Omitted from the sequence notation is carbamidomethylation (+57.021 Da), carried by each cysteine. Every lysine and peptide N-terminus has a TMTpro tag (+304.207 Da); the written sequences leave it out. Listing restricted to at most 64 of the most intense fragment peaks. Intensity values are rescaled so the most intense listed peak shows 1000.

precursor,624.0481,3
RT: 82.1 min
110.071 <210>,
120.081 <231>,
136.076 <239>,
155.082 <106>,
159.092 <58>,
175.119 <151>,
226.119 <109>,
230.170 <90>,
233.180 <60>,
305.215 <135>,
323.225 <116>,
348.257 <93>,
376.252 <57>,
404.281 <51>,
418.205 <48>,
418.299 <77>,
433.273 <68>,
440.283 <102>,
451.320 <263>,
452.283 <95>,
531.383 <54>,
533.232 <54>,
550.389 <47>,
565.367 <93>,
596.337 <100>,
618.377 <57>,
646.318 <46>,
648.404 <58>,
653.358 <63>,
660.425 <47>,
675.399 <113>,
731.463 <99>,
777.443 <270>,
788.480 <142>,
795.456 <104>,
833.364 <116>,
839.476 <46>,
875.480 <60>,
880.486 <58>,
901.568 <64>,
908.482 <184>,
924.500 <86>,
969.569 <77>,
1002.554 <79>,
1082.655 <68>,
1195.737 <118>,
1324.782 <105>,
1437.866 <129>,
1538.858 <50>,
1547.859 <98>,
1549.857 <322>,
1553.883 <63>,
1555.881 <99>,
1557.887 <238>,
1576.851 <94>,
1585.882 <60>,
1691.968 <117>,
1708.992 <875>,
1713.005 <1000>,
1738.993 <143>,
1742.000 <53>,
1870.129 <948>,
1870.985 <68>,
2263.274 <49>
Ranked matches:
  GALEISQ(-nh3)TLLGIIVR (very low, 35%)
Observed mass: 1869.122 Da
Fragment annotation: 175.119 is y1 +R | 1082.655 is y10 | 1195.737 is y11 +I | 1324.782 is y12 +E | 1437.866 is y13 +L | 433.273 is b2 +GA | 675.399 is b4 +LE | 788.480 is b5 +I | 618.377 is prec-NH3+++ | 1870.129 is prec | 305.215 is tag ion

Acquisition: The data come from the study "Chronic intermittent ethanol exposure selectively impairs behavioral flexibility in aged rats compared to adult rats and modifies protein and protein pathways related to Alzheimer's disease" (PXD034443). Sample from Rattus norvegicus. Sample conditions: material: hippocampus; time: aged (70 weeks old at start); tmt mix: ethanol gavage and water gavage rats; fraction: 16. Proteins were cut into peptides with trypsin. Data acquired on Q Exactive HF.